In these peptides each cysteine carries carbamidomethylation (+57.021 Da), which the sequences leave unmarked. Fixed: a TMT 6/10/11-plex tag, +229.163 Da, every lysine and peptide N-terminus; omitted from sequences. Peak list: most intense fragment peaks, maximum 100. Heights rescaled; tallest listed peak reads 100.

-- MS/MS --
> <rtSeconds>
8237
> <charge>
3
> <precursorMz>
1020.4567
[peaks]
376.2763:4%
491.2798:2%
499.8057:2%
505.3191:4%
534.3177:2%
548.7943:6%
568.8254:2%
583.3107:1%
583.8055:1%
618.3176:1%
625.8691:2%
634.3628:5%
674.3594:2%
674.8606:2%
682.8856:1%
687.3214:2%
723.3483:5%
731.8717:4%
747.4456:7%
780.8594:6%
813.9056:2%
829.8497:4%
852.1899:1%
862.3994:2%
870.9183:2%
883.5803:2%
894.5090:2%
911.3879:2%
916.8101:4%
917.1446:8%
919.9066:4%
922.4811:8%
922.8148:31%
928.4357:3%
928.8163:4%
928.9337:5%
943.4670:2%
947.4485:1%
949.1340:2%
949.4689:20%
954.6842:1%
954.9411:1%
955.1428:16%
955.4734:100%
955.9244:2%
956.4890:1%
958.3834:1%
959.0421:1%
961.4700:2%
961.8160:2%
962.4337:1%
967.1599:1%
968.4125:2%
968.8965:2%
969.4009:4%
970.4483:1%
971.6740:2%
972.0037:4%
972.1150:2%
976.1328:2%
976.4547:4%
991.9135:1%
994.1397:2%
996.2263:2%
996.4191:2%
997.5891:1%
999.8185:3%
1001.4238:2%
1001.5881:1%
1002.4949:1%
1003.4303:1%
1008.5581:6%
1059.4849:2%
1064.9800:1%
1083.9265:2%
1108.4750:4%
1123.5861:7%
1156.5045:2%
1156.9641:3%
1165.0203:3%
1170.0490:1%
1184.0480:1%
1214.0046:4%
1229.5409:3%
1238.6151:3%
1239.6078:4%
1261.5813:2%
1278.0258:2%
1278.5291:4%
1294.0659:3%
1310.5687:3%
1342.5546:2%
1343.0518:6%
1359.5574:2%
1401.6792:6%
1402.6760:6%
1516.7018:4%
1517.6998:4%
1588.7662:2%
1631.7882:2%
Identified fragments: 376.2763 y1, 505.3191 y2, 634.3628 y3, 747.4456 y4, 894.5090 y5, 1008.5581 y6, 1123.5861 y7, 1238.6151 y8, 1401.6792 y9, 1516.7018 y10, 491.2798 b4++, 548.7943 b5++, 829.8497 b9++, 911.3879 b10++, 968.8965 b11++, 1156.9641 b14++, 1278.0258 b16++, 1342.5546 b17++, 883.5803 b4-H3PO4, 499.8057 b5-H3PO4++, 583.3107 b6-H3PO4++, 723.3483 b8-H3PO4++, 780.8594 b9-H3PO4++, 862.3994 b10-H3PO4++, 919.9066 b11-H3PO4++, 969.4009 b11++ M+1, 1239.6078 y8 M+1, 1278.5291 b16++ M+1, 1343.0518 b17++ M+1, 1402.6760 y9 M+1, 1517.6998 y10 M+1
Shortlist:
1. IS(ph)NKDS(ph)S(ph)LDYDDNFLEEK | highly likely, 95%
Molecular formula: C115[13C]12H201N25[15N]3O52P3 | Calculated mass: 3058.3471 Da | Error: +0.4 ppm | Bond coverage: 12 of 17 | Protein's organism: Plasmodium falciparum | Residues the ladder does not order: I1-K4, S6-L8

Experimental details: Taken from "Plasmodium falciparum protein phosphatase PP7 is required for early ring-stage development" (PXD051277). Species of origin: Plasmodium falciparum 3D7. Recorded for this sample: strain: 3D7 DiCre PP7-HA:loxP; material: schizonts (saponin-lysed parasite pellet); medium: RPMI 1640 with Albumax II in human erythrocytes; extract: SMOAC phosphopeptide enrichment, basic reversed-phase fractionation; tmt channels: vehicle (DMSO) vs rapamycin-induced PP7 disruption, 5 each; fraction: fraction 4. Proteins were digested with trypsin. Recorded with CID fragmentation (instrument: Orbitrap Eclipse).